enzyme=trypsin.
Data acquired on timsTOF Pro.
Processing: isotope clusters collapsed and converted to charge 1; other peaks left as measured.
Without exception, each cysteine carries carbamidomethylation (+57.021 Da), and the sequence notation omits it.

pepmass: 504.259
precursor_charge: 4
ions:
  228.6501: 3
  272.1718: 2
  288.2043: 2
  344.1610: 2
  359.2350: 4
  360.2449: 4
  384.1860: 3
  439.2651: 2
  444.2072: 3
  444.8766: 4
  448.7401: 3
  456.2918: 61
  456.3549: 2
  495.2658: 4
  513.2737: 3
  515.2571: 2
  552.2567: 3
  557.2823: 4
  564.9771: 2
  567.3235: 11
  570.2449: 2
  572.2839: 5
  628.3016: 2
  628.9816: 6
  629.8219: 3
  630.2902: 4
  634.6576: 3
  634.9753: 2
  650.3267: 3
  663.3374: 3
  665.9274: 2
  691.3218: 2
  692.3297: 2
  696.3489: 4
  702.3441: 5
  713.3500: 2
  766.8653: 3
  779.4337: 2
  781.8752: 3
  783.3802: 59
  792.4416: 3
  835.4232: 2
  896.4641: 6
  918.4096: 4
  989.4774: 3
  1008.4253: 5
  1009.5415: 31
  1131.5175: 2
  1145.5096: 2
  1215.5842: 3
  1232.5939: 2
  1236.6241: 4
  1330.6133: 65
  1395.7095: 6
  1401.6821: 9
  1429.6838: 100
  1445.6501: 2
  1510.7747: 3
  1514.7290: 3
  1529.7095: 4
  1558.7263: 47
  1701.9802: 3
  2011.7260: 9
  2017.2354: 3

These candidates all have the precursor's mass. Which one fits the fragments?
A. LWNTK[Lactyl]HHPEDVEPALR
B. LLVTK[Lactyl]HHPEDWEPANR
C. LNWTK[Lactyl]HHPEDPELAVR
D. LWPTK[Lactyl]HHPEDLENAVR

Selected: A, LWNTK[Lactyl]HHPEDVEPALR. Matched ions (b and y): 14 for A, 1 for B, 7 for C and 1 for D.

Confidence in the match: 0.85
Identified fragments: 288.2043 [y2+], 359.2350 [y3+], 456.2918 [y4+], 228.6501 [y4++], 513.2737 [y9++], 650.3267 [y11++], 572.2839 [y14+++], 515.2571 [b4+], 989.4774 [b7+], 1215.5842 [b9+], 1330.6133 [b10+], 444.2072 [b10+++], 1429.6838 [b11+], 1558.7263 [b12+], 439.2651 [y4-NH3+], 567.3235 [y5-H2O+], 835.4232 [b6-NH3+], 272.1718 [a2+], 1401.6821 [a11+]